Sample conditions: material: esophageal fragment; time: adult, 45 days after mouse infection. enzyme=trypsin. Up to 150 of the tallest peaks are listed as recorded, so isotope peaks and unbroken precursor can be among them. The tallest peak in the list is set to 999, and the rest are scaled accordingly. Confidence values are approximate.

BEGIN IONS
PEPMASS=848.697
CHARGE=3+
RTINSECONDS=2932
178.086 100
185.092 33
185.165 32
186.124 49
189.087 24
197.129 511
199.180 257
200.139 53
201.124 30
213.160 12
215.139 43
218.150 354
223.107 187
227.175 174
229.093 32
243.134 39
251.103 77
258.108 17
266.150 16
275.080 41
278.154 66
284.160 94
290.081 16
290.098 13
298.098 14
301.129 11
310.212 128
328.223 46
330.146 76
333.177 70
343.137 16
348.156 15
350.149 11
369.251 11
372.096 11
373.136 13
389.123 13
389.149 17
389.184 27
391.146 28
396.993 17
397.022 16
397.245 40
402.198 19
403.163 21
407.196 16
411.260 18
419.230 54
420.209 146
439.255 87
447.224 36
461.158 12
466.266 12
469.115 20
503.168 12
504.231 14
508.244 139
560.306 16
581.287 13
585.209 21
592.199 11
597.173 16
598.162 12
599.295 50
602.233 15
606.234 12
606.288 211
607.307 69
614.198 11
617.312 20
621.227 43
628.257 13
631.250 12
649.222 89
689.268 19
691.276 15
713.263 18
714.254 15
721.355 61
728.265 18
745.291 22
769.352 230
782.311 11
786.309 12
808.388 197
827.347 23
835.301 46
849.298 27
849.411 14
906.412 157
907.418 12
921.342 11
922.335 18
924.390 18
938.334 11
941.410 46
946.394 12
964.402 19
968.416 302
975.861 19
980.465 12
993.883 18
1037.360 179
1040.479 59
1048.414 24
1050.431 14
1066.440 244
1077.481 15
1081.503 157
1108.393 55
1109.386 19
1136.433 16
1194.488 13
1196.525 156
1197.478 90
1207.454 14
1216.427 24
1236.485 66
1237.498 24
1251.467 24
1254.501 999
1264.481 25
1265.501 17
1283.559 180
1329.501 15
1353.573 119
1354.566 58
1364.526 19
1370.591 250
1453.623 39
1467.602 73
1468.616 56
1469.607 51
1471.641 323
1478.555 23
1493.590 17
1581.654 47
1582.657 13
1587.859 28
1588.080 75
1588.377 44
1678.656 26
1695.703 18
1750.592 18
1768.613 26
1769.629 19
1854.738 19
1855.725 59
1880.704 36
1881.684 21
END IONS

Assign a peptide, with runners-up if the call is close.
YSPVIEC(cam)NNNVGMC(cam)HYWSDAK (very strong, 99%)

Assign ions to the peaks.
- y(2)-H2O, 200.14
- y(2)-NH3, 201.12
- y(2), 218.15
- a(2), 223.11
- b(2), 251.10
- int(SPV-H2O), 266.15
- int(SPV), 284.16
- int(PVI), 310.21
- b(3)-H2O, 330.15
- y(3), 333.18
- int(NNN), 343.14
- b(3), 348.16
- int(C(cam)NN), 389.12
- int(WSD), 389.15
- int(SPVI), 397.25
- y(4)-H2O, 402.20
- int(IEC(cam)), 403.16
- a(4), 419.23
- y(4), 420.21
- int(PVIE), 439.26
- b(4), 447.22
- int(C(cam)HY), 461.16
- int(C(cam)NNN), 503.17
- b(5), 560.31
- int(MC(cam)HY), 592.20
- y(5), 606.29
- y(6), 769.35
- y(7), 906.41
- y(7) iso1, 907.42
- b(8)-NH3, 946.39
- y(8), 1066.44
- y(9), 1197.48
- y(10)-H2O, 1236.49
- y(10)-H2O iso1, 1237.50
- y(10), 1254.50
- y(11), 1353.57
- y(11) iso1, 1354.57
- y(12), 1467.60
- y(12) iso1, 1468.62
- y(12) iso2, 1469.61
- y(13), 1581.65
- y(13) iso1, 1582.66
- y(14), 1695.70
- y(15), 1855.73

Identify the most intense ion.
Identity of m/z 1254.501: y(10) - the last 10 residues (GMCHYWSDAK), charge 1+.

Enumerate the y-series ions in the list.
y2, y3, y4, y5, y6, y7, y8, y9, y10, y11, y12, y13, y14 and y15.

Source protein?
Collagen IV NC1 domain-containing protein (A0A5K4EZW0), residues 1713 to 1733.

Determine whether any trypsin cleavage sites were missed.
Missed cleavages: none.